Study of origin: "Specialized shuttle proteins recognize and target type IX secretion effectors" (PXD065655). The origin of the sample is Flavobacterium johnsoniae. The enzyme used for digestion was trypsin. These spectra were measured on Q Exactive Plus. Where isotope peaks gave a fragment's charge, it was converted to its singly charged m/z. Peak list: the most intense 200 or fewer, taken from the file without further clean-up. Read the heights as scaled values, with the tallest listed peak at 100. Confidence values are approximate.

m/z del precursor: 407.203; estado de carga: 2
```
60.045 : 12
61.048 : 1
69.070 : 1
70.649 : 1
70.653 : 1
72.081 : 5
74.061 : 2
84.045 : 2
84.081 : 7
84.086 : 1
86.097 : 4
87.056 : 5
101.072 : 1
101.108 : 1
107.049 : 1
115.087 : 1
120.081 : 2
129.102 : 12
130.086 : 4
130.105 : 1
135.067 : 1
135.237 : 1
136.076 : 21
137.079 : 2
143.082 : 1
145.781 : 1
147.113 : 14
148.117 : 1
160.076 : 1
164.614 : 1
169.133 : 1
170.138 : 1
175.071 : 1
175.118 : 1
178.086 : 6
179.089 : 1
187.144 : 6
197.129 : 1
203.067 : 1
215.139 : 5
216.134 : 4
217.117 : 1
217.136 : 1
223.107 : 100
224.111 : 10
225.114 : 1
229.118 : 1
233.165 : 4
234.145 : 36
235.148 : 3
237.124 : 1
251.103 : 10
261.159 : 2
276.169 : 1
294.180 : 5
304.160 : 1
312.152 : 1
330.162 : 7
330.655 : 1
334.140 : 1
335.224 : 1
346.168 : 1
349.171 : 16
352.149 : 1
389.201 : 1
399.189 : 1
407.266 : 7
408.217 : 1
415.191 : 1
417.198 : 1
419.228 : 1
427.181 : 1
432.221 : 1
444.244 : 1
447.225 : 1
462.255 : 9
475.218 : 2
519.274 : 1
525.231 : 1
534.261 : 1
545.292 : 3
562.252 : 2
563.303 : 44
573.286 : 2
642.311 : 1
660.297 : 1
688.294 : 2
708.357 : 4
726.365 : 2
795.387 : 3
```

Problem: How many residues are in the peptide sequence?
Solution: 7 residues in total.

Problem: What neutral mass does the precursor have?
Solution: A neutral mass of 812.391 Da follows from (m/z − 1.00728) × 2.

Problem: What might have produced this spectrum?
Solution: SYTLDSK (prob. 99%)

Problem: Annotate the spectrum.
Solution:
  60.05 a1
  61.05 a1 13C
  74.06 imm T
  84.08 imm K-17
  86.10 imm L/I
  101.11 imm K
  129.10 y1-18
  130.09 y1-17
  130.11 y1-18 13C
  136.08 imm Y
  137.08 imm Y 13C
  147.11 y1
  148.12 y1 13C
  175.07 internal DS-28
  187.14 internal TL-28
  197.13 internal TL-18
  203.07 internal DS
  215.14 internal TL
  216.13 y2-18
  217.12 y2-17
  217.14 y2-18 13C
  223.11 a2
  224.11 a2 13C
  225.11 a2 13C2
  229.12 internal LD
  234.15 y2
  235.15 y2 13C
  251.10 b2
  334.14 b3-18
  349.17 y3
  352.15 b3
  417.20 internal TLDS
  444.24 y4-18
  447.23 b4-18
  462.26 y4
  545.29 y5-18
  562.25 b5-18
  563.30 y5
  708.36 y6-18
  726.37 y6